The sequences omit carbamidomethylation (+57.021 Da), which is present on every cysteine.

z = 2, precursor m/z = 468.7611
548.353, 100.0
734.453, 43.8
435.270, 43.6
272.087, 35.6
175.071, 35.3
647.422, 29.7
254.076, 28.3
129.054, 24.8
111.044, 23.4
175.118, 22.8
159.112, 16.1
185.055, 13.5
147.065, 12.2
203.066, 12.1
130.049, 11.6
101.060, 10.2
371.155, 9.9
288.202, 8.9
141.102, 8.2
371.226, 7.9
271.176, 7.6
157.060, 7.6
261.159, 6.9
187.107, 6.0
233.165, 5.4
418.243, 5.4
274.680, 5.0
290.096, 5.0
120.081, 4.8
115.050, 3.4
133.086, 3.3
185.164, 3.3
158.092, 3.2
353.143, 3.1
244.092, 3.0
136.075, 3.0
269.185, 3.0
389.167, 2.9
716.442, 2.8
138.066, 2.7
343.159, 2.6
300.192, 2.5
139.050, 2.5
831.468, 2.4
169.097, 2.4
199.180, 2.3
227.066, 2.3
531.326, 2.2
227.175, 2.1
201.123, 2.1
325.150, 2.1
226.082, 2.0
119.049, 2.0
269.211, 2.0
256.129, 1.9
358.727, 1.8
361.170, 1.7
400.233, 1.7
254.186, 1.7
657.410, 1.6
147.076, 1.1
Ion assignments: 175.118 [y1 +R] | 288.202 [y2 +L] | 435.270 [y3 +F] | 548.353 [y4 +I] | 274.680 [y4++] | 647.422 [y5 +V] | 734.453 [y6 +S] | 203.066 [b2 +DS] | 290.096 [b3 +S] | 389.167 [b4 +V] | 158.092 [y1-NH3] | 271.176 [y2-NH3] | 418.243 [y3-NH3] | 531.326 [y4-NH3] | 716.442 [y6-H2O] | 358.727 [y6-H2O++] | 185.055 [b2-H2O] | 272.087 [b3-H2O] | 371.155 [b4-H2O] | 175.071 [a2] | 361.170 [a4] | 159.112 [internal SV-CO] | 169.097 [internal SV-H2O] | 187.107 [internal SV] | 233.165 [internal IF-CO] | 261.159 [internal IF] | 300.192 [internal SVI] | 120.081 [imm F]
Peptide call: DSSVIFLR 99%
Molecular formula: C42H69N11O13
Intensity explained: 70%
Backbone bonds with an ion: 6 of 7
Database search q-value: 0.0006
Taxon: Dictyostelium discoideum
Precursor neutral mass: 935.508 Da

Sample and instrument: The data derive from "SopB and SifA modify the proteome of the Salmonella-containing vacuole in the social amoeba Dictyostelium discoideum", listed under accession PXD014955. The study covers Dictyostelium discoideum and Salmonella enterica subsp. enterica serovar Typhimurium str. 14028S. The peptides come from proteins digested with trypsin. Acquired on Q Exactive with HCD.